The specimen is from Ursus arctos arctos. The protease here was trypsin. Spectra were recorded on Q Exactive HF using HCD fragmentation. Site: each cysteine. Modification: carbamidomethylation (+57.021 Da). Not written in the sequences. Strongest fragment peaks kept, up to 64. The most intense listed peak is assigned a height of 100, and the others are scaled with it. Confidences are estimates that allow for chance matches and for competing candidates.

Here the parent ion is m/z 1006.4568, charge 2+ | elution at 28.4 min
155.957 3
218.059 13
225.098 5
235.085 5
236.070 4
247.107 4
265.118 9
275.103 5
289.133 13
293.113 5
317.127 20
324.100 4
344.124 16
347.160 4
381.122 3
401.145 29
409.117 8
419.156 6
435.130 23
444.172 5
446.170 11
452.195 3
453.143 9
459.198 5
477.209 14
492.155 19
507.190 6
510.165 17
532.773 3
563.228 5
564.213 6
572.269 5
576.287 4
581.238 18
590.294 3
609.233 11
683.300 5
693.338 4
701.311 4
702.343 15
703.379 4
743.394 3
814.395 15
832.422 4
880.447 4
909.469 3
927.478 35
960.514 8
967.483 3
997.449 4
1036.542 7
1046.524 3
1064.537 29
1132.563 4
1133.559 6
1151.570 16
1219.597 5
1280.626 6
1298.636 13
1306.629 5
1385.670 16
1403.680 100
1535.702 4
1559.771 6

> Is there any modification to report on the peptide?
No modification to report.

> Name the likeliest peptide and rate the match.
{"EYCGVPSSGDKELLHSFS": "99%"}

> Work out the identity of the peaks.
477.209: y(4)
590.294: y(5)
703.379: y(6)
832.422: y(7)
960.514: y(8)
1132.563: y(10)
1219.597: y(11)
1306.629: y(12)
1403.680: y(13)
702.343: y(13)++
1559.771: y(15)
293.113: b(2)
453.143: b(3)
510.165: b(4)
609.233: b(5)
1535.702: b(14)
459.198: y(4)-H2O
1385.670: y(13)-H2O
693.338: y(13)-H2O++
275.103: b(2)-H2O
435.130: b(3)-H2O
492.155: b(4)-H2O
265.118: a(2)
581.238: a(5)
997.449: prec-H2O++
218.059: int(CG)
225.098: int(HS)
317.127: int(CGV)
324.100: int(YC)
381.122: int(YCG)
444.172: int(PSSGD)
572.269: int(PSSGDK)

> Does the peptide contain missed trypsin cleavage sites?
n = 1; after K11.

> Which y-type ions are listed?
y4, y5, y6, y7, y8, y10, y11, y12, y13 and y15.